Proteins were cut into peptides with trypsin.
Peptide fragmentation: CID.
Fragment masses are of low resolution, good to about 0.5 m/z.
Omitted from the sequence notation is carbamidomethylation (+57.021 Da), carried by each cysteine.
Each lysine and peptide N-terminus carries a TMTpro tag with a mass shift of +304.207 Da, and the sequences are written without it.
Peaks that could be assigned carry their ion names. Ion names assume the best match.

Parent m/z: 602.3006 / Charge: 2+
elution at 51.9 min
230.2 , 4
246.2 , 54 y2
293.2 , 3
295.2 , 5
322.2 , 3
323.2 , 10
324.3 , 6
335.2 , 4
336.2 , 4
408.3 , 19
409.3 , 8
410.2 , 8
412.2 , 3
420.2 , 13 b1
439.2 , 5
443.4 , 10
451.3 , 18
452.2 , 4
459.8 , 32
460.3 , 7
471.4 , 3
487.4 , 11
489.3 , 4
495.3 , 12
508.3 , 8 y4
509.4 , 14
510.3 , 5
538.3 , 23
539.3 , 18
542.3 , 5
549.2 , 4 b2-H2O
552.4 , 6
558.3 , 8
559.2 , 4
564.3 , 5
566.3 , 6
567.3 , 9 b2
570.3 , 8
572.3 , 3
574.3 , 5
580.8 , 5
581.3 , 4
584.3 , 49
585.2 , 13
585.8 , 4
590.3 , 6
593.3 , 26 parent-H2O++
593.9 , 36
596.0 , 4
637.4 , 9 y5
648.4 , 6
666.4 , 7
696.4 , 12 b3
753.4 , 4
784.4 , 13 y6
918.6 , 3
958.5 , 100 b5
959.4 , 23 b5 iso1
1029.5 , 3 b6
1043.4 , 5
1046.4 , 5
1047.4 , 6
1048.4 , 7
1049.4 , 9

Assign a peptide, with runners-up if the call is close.
- DFEFDAR [95%]

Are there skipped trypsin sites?
No missed sites.

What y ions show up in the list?
y2, y4, y5 and y6.

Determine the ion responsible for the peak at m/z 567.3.
The peak at m/z 567.3 comes from b2, that is, the first 2 residues (DF), charge 1+.